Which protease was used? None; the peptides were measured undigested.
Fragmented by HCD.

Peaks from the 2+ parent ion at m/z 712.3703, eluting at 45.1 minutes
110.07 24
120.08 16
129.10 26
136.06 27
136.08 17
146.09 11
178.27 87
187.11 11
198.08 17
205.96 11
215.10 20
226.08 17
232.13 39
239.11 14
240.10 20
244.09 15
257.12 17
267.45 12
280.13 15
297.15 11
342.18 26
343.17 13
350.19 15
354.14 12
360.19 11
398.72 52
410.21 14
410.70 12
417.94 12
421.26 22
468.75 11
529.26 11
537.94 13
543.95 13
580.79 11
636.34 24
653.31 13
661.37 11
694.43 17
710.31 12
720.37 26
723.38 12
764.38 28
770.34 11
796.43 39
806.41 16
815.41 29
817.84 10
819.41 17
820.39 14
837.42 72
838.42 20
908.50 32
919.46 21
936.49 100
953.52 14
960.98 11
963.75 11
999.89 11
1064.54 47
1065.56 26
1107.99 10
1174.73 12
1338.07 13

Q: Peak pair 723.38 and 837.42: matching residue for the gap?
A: Peak-to-peak difference 114.04; matches asparagine (N), residue mass 114.04.

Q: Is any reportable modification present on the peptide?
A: No reportable modification.

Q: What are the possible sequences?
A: GLIHSQSNVQQNV
Confidence: 0.99

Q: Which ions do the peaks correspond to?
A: 110.07 Imm-H, 215.10 y2-NH3, 232.13 y2, 342.18 y3-H2O, 343.17 y3-NH3, 360.19 y3, 410.21 b8-H2O 2+, 410.70 b8-NH3 2+, 421.26 b4, 468.75 b9 2+, 636.34 b6, 723.38 b7, 819.41 b8-H2O, 820.39 b8-NH3, 837.42 b8, 908.50 a9, 919.46 b9-NH3, 936.49 b9, 1064.54 b10

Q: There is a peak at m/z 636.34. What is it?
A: At m/z 636.34 the ion is b6, which denotes the first 6 residues (GLIHSQ), charge 1+.